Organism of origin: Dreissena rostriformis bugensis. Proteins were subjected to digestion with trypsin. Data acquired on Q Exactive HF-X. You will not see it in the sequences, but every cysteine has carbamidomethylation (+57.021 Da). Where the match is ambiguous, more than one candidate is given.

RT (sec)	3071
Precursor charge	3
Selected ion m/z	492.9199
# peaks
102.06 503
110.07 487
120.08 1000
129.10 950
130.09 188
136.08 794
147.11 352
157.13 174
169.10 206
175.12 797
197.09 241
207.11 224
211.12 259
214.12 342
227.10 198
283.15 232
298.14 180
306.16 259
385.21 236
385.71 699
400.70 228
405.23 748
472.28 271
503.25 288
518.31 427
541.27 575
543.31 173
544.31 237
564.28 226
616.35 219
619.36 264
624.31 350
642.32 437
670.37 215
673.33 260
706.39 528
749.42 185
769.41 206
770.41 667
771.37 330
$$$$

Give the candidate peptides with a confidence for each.
ARPTDTESTIVMR (99%)

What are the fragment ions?
175.12 is y1; 405.23 is y3; 541.27 is b5; 706.39 is y6; 102.06 is immonium E; 642.32 is b6; 518.31 is y4; 624.31 is b6-H2O; 619.36 is y5; 211.12 is b2-NH3; 306.16 is y2

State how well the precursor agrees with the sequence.
Calculation gives m/z 492.9207, hence an error of -1.6 ppm.